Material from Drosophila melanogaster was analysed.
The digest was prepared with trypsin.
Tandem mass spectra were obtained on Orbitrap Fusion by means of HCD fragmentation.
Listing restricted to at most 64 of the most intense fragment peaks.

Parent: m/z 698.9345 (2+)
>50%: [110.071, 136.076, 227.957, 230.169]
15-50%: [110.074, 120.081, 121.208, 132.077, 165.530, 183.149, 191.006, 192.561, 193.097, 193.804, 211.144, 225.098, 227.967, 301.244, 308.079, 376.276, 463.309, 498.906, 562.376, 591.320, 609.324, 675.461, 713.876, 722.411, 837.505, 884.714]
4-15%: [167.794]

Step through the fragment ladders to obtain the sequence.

Precursor m/z = 698.9345, charge = 2+, neutral mass = 1395.854 Da.

y series from the C-terminal end, starting value H2O + H+ (19.018):
y1 376.276: +357.258 = K(+229.16)
y2 463.309: +87.033 = S
y3 562.376: +99.067 = V
y4 675.461: +113.085 = L/I
Last y ion to whole peptide (MH+): 721.40 = an unresolved gap

b ions in order from the N-terminus, measured from a proton (1.007):
b ion 609.324: +608.317 = an unresolved gap
b ion 722.411: +113.087 = L/I

Partial sequence: [608.317 Da]LLVSK[+229.1629]. Each L may be isoleucine.

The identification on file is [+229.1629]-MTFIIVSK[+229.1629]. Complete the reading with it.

608.317 Da is [+229.1629]-MTF, whose residues add up to 608.320.
Peptide mass: 1395.857 Da (calculated).

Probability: 99%
Fragment ions:
120.08	immonium F
230.17	whole tag
376.28	y1
463.31	y2
562.38	y3
591.32	b3-H2O
609.32	b3
675.46	y4
722.41	b4